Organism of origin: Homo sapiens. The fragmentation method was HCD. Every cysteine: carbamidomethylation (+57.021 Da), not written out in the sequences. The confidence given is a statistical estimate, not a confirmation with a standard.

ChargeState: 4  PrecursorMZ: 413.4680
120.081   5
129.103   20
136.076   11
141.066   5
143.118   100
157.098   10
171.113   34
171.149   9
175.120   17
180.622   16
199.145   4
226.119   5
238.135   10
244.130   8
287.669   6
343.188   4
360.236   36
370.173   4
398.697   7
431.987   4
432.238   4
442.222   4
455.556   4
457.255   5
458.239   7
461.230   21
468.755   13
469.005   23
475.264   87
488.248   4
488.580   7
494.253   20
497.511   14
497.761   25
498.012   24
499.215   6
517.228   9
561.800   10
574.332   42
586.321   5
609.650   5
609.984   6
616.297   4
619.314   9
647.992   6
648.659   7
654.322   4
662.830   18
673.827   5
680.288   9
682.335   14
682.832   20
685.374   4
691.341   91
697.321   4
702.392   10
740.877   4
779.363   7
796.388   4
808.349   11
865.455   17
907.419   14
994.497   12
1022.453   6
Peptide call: AVVGSDKEYQVN[Deamidated]GKR [confident, 99%]
Modifications: deamidation on N12
Molecular formula: C70H115N21O25
Monoisotopic mass: 1649.8373 Da
Precursor error: +3.4 ppm
Bonds covered: 12 of 14
Measured neutral mass: 1649.843 Da
Peak identities:
120.081   5 <?>
129.103   20 <int VG-CO>
136.076   11 <immonium Y>
141.066   5 <?>
143.118   100 <a2>
157.098   10 <int VG>
171.113   34 <b2>
171.149   9 <int VV-CO>
175.120   17 <y1>
180.622   16 <y3++>
199.145   4 <int VV>
226.119   5 <?>
238.135   10 <y4++>
244.130   8 <int DK>
287.669   6 <y5++>
343.188   4 <y6-NH3++>
360.236   36 <y3>
370.173   4 <?>
398.697   7 <?>
431.987   4 <?>
432.238   4 <?>
442.222   4 <y11+++>
455.556   4 <?>
457.255   5 <y4-H2O>
458.239   7 <y4-NH3>
461.230   21 <y12+++>
468.755   13 <?>
469.005   23 <?>
475.264   87 <y4>
488.248   4 <?>
488.580   7 <?>
494.253   20 <y13+++>
497.511   14 <?>
497.761   25 <?>
498.012   24 <?>
499.215   6 <?>
517.228   9 <?>
561.800   10 <y9++>
574.332   42 <y5>
586.321   5 <?>
609.650   5 <?>
609.984   6 <?>
616.297   4 <?>
619.314   9 <y10++>
647.992   6 <?>
648.659   7 <?>
654.322   4 <y11-NH3++>
662.830   18 <y11++>
673.827   5 <?>
680.288   9 <?>
682.335   14 <y12-H2O++>
682.832   20 <y12-NH3++>
685.374   4 <?>
691.341   91 <y12++>
697.321   4 <?>
702.392   10 <y6>
740.877   4 <y13++>
779.363   7 <?>
796.388   4 <?>
808.349   11 <?>
865.455   17 <y7>
907.419   14 <?>
994.497   12 <y8>
1022.453   6 <?>